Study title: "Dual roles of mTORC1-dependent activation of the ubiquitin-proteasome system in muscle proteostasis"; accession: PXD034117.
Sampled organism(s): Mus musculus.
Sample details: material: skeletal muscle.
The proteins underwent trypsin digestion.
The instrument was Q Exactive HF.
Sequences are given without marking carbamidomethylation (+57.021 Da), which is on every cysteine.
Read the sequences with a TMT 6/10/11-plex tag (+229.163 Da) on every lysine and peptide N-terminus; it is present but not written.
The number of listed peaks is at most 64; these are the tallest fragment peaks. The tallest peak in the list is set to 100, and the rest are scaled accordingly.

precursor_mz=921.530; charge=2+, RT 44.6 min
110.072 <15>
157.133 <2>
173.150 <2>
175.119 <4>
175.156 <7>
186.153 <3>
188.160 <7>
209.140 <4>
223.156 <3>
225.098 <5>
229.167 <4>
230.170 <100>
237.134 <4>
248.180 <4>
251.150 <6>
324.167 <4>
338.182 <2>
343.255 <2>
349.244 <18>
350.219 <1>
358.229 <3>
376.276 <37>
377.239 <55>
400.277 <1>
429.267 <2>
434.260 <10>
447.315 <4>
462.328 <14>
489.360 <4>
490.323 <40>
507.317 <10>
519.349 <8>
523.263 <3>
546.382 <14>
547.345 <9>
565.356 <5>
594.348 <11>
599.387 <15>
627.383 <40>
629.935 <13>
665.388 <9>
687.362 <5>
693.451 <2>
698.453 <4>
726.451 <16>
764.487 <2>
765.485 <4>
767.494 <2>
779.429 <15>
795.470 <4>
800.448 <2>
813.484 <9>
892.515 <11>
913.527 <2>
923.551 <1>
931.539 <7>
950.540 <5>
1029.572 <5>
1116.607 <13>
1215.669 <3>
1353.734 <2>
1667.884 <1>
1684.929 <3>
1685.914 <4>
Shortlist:
1. FIHVSHLNASMK: 99%
Modified residues: only the fixed ones
Formula: C78[13C]8H138N20[15N]2O20S
Organism: Mus musculus
Measured neutral mass: 1841.045 Da
Residues whose order the peaks leave open: none
Ions assigned:
110.072 immonium H
209.140 internal HV-CO
223.156 internal IH-CO
225.098 internal SH
230.170 intact tag
237.134 internal HV
251.150 internal IH
324.167 internal HVS
338.182 internal SHL
349.244 a1+
350.219 internal IHV
376.276 y1+
377.239 b1+
462.328 a2+
490.323 b2+
507.317 y2+
594.348 y3+
599.387 a3+
627.383 b3+
665.388 y4+
698.453 a4+
726.451 b4+
779.429 y5+
795.470 b5-H2O+
813.484 b5+
892.515 y6+
950.540 b6+
1029.572 y7+
1116.607 y8+
1215.669 y9+